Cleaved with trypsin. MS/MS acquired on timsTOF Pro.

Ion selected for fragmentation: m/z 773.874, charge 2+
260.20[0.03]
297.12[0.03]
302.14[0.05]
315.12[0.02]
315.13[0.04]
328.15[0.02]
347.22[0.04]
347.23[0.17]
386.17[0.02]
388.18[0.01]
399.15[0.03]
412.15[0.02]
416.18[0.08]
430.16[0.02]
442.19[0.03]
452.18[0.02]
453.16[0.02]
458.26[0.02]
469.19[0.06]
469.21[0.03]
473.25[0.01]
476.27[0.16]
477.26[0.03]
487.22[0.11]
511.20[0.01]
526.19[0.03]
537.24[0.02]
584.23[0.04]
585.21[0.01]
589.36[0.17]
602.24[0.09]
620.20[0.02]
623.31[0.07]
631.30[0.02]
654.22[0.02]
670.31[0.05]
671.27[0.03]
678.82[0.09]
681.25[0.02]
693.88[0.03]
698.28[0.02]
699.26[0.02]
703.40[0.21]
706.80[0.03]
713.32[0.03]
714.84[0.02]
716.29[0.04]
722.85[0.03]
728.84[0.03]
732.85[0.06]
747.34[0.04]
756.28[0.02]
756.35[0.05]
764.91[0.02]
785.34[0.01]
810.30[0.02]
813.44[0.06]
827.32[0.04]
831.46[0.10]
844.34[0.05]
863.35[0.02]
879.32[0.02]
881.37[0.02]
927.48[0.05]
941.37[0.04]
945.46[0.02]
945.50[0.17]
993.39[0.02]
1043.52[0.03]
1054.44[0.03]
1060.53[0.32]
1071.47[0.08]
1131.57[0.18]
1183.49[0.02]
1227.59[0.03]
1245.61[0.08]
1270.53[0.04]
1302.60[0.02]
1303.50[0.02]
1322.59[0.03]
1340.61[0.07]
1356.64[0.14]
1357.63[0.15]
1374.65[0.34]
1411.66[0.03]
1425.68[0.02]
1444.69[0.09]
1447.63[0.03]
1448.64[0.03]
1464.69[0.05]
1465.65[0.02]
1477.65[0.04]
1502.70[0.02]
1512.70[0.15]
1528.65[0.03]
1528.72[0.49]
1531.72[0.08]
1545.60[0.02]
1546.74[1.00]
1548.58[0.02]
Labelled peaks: y2 (260.20), b3 (302.14), int(AEN) (315.13), y3 (347.23), int(AENA) (386.17), a4 (388.18), b4-NH3 (399.15), b4 (416.18), int(ENAD) (430.16), y4-H2O (458.26), b5-H2O (469.21), y8 2+ (473.25), y4 (476.27), b5 (487.22), b6-H2O (584.23), b6-NH3 (585.21), y5 (589.36), b6 (602.24), y11 2+ (623.31), y12-H2O 2+ (678.82), b7-H2O (698.28), b7-NH3 (699.26), y6 (703.40), y13-NH3 2+ (714.84), b7 (716.29), b8-NH3 (827.32), y7 (831.46), b8 (844.34), y8-H2O (927.48), b9-NH3 (941.37), y8 (945.50), b10-NH3 (1054.44), y9 (1060.53), b10 (1071.47), y10 (1131.57), b11-NH3 (1183.49), y11-H2O (1227.59), y11 (1245.61), b12-NH3 (1270.53), y12-H2O (1356.64), y12-NH3 (1357.63), y12 (1374.65), precursor (1546.74)
Peptide call: TAENADNQNLESIK
Assignment confidence: 99%
Also possible: none in contention
Formula: C62H103N19O27
Theoretical neutral mass: 1545.7271 Da
Share of listed intensity explained: 66%
Bond coverage: 11 of 13
Protein match: protein-disulfide reductase (PBANKA_0820200, A0A509AL09)
Location: 17-30
Precursor neutral mass: 1545.733 Da
Order not fixed by the main ion series: T1-A2, I13-K14